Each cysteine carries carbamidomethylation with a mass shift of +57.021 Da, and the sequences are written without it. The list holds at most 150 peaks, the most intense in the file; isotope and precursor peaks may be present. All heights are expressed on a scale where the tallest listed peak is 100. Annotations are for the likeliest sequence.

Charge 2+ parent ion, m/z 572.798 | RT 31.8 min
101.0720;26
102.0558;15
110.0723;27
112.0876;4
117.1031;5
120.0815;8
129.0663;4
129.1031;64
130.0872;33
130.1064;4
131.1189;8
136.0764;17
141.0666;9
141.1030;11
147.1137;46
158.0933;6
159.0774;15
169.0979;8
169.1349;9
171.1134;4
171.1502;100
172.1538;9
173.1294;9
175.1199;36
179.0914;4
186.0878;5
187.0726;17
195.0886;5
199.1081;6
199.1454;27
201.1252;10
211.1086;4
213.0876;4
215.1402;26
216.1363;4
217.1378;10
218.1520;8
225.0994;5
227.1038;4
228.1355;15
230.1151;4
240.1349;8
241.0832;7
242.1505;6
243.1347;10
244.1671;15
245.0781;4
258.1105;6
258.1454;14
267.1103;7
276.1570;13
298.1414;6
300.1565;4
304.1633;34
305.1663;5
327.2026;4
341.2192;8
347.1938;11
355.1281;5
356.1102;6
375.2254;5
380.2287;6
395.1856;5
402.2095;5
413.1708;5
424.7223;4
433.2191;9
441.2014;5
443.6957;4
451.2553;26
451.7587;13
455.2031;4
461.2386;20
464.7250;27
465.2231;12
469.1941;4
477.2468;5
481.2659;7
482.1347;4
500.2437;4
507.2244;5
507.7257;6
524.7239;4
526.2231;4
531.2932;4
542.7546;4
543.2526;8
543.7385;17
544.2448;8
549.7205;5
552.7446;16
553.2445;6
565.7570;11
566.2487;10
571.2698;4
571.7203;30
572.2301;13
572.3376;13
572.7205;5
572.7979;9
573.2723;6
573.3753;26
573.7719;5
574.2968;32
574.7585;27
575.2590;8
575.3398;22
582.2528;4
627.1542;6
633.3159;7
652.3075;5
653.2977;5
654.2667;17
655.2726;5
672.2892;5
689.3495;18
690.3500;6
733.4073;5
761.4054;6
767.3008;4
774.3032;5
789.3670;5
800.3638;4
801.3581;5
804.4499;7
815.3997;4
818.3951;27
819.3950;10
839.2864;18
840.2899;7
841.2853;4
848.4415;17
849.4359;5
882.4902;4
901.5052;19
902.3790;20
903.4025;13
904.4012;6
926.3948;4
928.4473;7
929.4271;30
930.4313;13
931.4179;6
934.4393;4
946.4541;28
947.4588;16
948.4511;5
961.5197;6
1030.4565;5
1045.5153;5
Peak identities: y(1) at 147.11, y(2) at 276.16, y(3) at 347.19, y(4) at 461.24, y(6) at 689.35, y(7) at 818.40, y(8) at 946.45, y(9) at 1045.52, b(2) at 199.15, b(3) at 327.20, y(1)-H2O at 129.10, y(1)-NH3 at 130.09, y(2)-H2O at 258.15, y(8)-H2O at 928.45, y(8)-NH3 at 929.43, y(8)-H2O(2+) at 464.73, a(2) at 171.15, prec(2+) at 572.80, imm(Q) at 101.07, imm(E) at 102.06, y(1)-H2O+i at 130.11, a(2)+i at 172.15, y(8)-H2O(2+)+i at 465.22, y(6)+i at 690.35, y(7)+i at 819.40, y(8)-NH3+i at 930.43, y(8)+i at 947.46
Best hit: VVQEDLNAEK, probability 0.99
Mods: none | Molecular formula: C48H81N13O19 | Calculated monoisotopic mass: 1143.5772 Da | Matched intensity: 35% | Bond coverage: 8 of 9 | Order taken from the database: D5-L6

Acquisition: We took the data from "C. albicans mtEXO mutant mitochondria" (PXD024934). Sample from Candida albicans. The digest was prepared with trypsin. Instrument = LTQ Orbitrap Elite; fragmentation = HCD.